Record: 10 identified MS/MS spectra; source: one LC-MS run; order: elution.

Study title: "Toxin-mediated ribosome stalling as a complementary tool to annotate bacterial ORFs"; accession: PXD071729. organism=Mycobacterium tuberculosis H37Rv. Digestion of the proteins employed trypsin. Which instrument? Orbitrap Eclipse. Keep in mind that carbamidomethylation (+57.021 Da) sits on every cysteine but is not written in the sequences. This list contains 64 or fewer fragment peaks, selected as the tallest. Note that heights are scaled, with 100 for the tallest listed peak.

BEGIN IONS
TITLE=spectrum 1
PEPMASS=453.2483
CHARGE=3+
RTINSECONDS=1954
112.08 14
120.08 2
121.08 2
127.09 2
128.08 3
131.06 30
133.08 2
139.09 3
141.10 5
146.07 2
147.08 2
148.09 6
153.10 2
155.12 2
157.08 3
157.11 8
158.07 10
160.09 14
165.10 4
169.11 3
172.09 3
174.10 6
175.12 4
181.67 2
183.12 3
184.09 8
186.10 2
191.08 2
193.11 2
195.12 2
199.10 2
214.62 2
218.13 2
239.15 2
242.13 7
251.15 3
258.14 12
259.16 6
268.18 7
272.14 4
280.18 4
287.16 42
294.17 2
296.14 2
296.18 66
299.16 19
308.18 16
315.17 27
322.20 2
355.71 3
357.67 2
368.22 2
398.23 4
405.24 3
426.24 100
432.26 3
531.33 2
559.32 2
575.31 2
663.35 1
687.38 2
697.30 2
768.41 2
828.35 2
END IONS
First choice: RRDDGNLVVTGR
How sure: very strong, 99%
Theoretical neutral mass: 1356.7222 Da; Explained intensity: 18%
Assigned peaks:
b2-NH3	296.18
b2²⁺	157.11
y1	175.12
b4²⁺	272.14
y4	432.26
y5	531.33
b6²⁺	357.67
b6-NH3	697.30
b3²⁺	214.62

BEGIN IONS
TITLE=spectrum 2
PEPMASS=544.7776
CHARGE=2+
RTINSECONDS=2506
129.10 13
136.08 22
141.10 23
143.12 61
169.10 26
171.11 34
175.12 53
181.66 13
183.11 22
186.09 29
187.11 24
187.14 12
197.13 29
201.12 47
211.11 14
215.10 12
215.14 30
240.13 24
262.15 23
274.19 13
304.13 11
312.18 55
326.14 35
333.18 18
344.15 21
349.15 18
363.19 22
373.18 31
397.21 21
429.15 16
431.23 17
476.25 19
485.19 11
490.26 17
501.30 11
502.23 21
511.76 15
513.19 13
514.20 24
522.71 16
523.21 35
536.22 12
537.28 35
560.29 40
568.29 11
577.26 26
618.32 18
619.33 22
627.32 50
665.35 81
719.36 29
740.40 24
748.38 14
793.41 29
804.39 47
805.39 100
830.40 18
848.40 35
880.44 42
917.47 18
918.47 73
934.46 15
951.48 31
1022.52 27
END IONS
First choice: ANYLTVDHR
How sure: strong, 90%
Theoretical neutral mass: 1087.5411 Da; Explained intensity: 14%
Assigned peaks:
y2	312.18
y1	175.12
y5	627.32
b2	186.09
y6	740.40
Imm-Y	136.08
b3	349.15
Another precursor seems to contribute: EVDVAPAASGAPHAAGGR (3+, m/z 544.94): b3 344.15, y5 431.23, y7 665.35, y9 793.41, y10 880.44, y11 951.48, y12 1022.52

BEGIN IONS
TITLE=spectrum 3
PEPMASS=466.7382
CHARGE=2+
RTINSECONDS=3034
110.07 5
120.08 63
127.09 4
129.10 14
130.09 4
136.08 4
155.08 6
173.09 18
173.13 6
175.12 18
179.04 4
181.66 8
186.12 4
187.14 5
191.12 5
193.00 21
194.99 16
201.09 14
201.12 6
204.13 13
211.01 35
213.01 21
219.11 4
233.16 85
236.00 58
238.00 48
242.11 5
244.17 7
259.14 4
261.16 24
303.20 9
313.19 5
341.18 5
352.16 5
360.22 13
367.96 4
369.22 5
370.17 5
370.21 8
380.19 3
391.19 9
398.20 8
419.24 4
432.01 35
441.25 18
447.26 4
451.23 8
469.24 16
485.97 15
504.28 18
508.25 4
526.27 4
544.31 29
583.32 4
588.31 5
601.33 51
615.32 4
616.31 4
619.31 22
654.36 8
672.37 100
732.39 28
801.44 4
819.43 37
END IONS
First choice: AELDLTDR
How sure: strong, 90%
Theoretical neutral mass: 931.4611 Da; Explained intensity: 12%
Assigned peaks:
y6	732.39
y5	619.31
y4	504.28
y1	175.12
a2	173.09
b2	201.09
y3	391.19

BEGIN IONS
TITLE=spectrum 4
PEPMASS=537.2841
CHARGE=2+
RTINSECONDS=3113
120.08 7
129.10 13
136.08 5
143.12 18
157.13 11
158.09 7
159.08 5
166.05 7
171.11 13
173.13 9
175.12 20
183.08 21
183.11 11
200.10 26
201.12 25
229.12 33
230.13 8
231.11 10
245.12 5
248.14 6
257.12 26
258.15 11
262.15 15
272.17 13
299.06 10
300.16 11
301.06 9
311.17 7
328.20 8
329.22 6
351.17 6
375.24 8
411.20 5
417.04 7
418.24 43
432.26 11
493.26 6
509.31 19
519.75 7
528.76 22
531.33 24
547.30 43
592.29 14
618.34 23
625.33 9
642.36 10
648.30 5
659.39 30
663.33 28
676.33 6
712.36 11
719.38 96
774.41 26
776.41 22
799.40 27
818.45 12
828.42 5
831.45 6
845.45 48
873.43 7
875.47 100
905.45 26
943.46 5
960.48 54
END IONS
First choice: IDADQLGVSR
How sure: very strong, 99%
Theoretical neutral mass: 1072.5513 Da; Explained intensity: 31%
Assigned peaks:
y9	960.48
y8	845.45
y4	418.24
b2	229.12
y6	659.39
y7	774.41
a2	201.12
y5	531.33
y1	175.12
y2	262.15
b3	300.16
y6-NH3	642.36
y1-NH3	158.09
y8-NH3	828.42
y2-NH3	245.12
Another precursor seems to contribute: QFSSSYLSR (2+, m/z 537.77): y3 375.24, y5 625.33, y6 712.36, y7 799.40

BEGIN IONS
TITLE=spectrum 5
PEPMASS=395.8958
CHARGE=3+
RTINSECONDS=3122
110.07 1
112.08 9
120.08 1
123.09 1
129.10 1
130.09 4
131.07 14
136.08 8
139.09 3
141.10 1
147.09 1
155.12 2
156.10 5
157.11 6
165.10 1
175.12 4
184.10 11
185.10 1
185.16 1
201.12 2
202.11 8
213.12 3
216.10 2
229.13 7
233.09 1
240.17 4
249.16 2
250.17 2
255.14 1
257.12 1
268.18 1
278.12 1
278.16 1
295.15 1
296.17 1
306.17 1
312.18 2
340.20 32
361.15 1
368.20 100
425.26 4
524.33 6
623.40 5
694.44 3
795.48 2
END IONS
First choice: IYNTAVVIHR
How sure: strong, 90%
Theoretical neutral mass: 1184.6666 Da; Explained intensity: 16%
Assigned peaks:
Imm-Y	136.08
y1-H2O	157.11
y4	524.33
y5	623.40
y3	425.26
y1	175.12
y6	694.44
a2	249.16
y2	312.18
y7	795.48
y2-NH3	295.15
Imm-H	110.07

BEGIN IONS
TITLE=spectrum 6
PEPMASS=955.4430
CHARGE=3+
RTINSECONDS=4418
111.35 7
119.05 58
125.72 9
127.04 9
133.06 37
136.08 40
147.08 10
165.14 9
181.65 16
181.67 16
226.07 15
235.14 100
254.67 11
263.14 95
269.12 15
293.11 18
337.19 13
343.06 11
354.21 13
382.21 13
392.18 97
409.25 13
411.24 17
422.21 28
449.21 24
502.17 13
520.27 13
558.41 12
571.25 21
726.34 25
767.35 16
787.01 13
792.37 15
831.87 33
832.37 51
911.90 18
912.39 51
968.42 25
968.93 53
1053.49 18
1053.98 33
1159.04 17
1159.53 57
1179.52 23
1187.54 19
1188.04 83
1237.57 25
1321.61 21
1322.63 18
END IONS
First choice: VYEVGPNGIICPDEPADRPVDHESAQ
How sure: strong, 90%
Theoretical neutral mass: 2863.3083 Da; Explained intensity: 49%
Assigned peaks:
a2	235.14
b3	392.18
b2	263.14
y17²⁺ M+1	968.93
y15²⁺ M+1	832.37
Imm-Y	136.08
y15²⁺	831.87
y17²⁺	968.42
int. YEVG	449.21
y5	571.25
y12	1321.61
y22²⁺	1187.54
y19²⁺	1053.49
y16²⁺	911.90
y21²⁺	1159.04
int. GPN	269.12
int. PNGI	382.21
y1	147.08

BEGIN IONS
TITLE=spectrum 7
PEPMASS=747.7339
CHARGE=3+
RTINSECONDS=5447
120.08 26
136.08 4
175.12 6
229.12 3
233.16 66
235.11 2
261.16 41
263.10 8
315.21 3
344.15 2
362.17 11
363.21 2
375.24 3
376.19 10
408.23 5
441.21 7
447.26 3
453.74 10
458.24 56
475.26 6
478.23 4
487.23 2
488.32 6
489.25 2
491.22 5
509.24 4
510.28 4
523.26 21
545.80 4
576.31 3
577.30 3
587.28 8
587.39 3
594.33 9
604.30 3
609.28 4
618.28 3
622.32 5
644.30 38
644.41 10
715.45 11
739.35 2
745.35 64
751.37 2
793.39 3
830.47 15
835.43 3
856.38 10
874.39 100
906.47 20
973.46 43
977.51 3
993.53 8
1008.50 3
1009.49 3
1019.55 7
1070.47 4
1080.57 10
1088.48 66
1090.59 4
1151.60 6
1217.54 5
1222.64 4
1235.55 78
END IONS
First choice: LPAHVTSEAIAASYDAGVLTVR
How sure: very strong, 99%
Theoretical neutral mass: 2240.1801 Da; Explained intensity: 16%
Assigned peaks:
b9	906.47
y8	830.47
y7	715.45
y10	1080.57
b9²⁺	453.74
y6	644.41
y9	993.53
b10	1019.55
y1	175.12
y4	488.32
y11	1151.60
b10²⁺	510.28
Imm-Y	136.08
b11	1090.59
y12	1222.64
b11²⁺	545.80
y3	375.24
b8	835.43
y11²⁺	576.31
y5	587.39
Another precursor seems to contribute: FLFDVETGEPGER (2+, m/z 748.36): b2 261.16, b3 408.23, y4 458.24, b4 523.26, y5 587.28, b5 622.32, y6 644.30, y7 745.35, b6 751.37, y8 874.39, y9 973.46, y10 1088.48, y11 1235.55

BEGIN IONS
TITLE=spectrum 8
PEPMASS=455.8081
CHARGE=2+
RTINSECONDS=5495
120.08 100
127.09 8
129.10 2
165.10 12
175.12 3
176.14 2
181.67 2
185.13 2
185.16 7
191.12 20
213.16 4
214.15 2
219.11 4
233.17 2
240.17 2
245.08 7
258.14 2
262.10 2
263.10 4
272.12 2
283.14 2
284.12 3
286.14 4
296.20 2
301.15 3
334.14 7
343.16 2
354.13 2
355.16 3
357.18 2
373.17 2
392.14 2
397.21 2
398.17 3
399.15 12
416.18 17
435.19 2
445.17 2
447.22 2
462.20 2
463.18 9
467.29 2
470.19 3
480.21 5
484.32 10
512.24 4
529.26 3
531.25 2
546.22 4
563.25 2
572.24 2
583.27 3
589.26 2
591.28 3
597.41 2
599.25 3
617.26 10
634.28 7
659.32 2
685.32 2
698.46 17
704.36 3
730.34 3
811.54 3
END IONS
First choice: VLTLPLVR
How sure: strong, 90%
Theoretical neutral mass: 909.6011 Da; Explained intensity: 14%
Assigned peaks:
y6	698.46
y4	484.32
a2	185.16
b2	213.16
y7	811.54
y1	175.12
y5	597.41
b3-H2O	296.20
y4-NH3	467.29

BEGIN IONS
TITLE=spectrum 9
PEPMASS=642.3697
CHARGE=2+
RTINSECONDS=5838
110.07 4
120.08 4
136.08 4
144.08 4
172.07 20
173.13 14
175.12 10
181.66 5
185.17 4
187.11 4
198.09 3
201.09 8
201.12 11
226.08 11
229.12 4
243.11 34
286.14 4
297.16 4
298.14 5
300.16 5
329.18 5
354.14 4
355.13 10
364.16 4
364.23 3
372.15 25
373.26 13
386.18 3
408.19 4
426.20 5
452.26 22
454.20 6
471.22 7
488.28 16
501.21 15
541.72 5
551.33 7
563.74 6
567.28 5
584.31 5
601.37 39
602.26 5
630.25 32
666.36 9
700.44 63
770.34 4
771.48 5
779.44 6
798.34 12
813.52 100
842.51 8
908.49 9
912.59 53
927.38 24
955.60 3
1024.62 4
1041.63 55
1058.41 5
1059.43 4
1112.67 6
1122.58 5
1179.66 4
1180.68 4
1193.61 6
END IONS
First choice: NGAEVLVLDVVR
How sure: very strong, 99%
Theoretical neutral mass: 1282.7245 Da; Explained intensity: 64%
Assigned peaks:
y7	813.52
y6	700.44
y9	1041.63
y8	912.59
y5	601.37
b3	243.11
b4	372.15
b2	172.07
y4	488.28
y3	373.26
b3-NH3	226.08
int. EV-CO	201.12
b4-NH3	355.13
y1	175.12
int. AE	201.09
b5	471.22
y10	1112.67
b5-NH3	454.20
b6-NH3	567.28
int. AEV	300.16
a2	144.08
b4-H2O	354.14
int. EV	229.12
Another precursor seems to contribute: RNDDEPAEMLSIADVEIDVPAHK (4+, m/z 641.81): b3 386.18, y4 452.26, b4 501.21, y5 551.33, b5 630.25, y6 666.36, y7 779.44, b7 798.34, y8 908.49, b8 927.38, y10 1122.58, y11 1193.61

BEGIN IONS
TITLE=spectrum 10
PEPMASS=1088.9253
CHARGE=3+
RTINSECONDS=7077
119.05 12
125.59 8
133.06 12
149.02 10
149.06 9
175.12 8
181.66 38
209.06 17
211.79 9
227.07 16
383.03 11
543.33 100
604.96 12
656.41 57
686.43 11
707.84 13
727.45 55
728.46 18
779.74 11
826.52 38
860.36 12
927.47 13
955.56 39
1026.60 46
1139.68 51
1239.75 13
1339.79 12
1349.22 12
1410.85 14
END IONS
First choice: GVTLGAAFGGLTTAHTAEAGAATVLAEVALPASIR
How sure: strong, 90%
Theoretical neutral mass: 3263.7514 Da; Explained intensity: 60%
Assigned peaks:
y5	543.33
y6	656.41
y7	727.45
y11	1139.68
y10	1026.60
y9	955.56
y8	826.52
y13	1339.79
y1	175.12